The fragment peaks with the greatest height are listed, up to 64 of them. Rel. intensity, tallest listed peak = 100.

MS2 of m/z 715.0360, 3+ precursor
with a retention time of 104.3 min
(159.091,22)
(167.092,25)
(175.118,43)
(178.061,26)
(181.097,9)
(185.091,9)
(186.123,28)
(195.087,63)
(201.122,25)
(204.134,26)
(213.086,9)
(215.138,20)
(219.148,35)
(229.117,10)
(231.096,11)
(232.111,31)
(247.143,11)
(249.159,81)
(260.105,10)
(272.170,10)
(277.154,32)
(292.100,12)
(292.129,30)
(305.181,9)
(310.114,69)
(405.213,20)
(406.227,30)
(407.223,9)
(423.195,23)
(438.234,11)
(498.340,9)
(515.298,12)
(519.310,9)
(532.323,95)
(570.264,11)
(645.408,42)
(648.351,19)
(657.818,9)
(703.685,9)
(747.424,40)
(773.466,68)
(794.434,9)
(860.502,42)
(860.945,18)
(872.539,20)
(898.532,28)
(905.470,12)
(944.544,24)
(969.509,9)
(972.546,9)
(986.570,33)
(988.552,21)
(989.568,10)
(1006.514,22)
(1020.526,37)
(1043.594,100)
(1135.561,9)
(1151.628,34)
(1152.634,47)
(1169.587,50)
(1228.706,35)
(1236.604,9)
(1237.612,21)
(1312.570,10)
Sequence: GHDLFDTEGKGNVQLPFIR [firm]
Mods: none
Theoretical neutral mass: 2142.0858 Da
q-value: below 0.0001
Protein match: DUOX (MEDL_49122, A0A8S3TSJ0)
Location: 127-145
Species: Mytilus edulis
Precursor neutral mass: 2142.086 Da
Assigned peaks:
167.092  a2
175.118  y1
195.087  b2
292.100  b3-H2O
310.114  b3
423.195  b4
515.298  y4-NH3
532.323  y4
570.264  b5
645.408  y5
773.466  y6
860.945  y15++
872.539  y7
986.570  y8
1043.594  y9
1228.706  y11

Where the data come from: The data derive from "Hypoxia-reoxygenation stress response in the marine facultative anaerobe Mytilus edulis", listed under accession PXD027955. Sample: Mytilus edulis. The proteins had been digested by trypsin. The peptides were measured on Q Exactive.